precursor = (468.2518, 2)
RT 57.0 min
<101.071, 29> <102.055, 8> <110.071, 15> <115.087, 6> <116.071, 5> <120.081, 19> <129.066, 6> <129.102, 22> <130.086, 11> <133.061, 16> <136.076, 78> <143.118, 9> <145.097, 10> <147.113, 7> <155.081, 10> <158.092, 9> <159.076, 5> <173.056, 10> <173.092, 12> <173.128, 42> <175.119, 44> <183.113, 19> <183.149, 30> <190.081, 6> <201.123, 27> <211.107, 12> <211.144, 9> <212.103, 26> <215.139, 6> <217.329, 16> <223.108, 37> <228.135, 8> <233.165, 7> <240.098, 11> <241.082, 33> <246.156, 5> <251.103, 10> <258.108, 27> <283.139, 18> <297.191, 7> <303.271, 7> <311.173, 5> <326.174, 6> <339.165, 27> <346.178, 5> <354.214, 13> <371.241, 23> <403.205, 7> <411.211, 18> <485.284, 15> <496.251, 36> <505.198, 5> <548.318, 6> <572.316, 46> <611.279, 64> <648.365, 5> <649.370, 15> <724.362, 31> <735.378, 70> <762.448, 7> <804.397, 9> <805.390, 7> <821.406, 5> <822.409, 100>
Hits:
1. ISYSNPVR, 99%
Formula: C41H66N12O13
Mass error: +1.9 ppm
Intensity explained: 46%
Backbone bonds with an ion: 6 of 7
Species: Homo sapiens
Residues the ladder does not order: P6-V7
Fragment annotation: {"y7": 822.409, "immonium Y": 136.076, "y6": 735.378, "y5": 572.316, "y1": 175.119, "a2": 173.128, "int. SY-CO": 223.108, "b2": 201.123, "y3": 371.241, "b2-H2O": 183.113, "y4": 485.284, "y3-NH3": 354.214, "int. SY": 251.103, "y7-H2O": 804.397, "y1-NH3": 158.092, "y7-NH3": 805.390, "b3-H2O": 346.178, "int. NPV": 311.173}
Likely co-fragmented peptide: GGPLDGTYR, 2+, precursor 468.23. Ions: b3 212.103, y4 496.251, y5 611.279, y6 724.362

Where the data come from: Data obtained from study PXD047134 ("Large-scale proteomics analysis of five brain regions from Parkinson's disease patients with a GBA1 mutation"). Species sampled: Homo sapiens. Sample details: material: brain tissue; clinical group: control. The proteins underwent trypsin digestion. Instrument and fragmentation method: Q Exactive HF, HCD.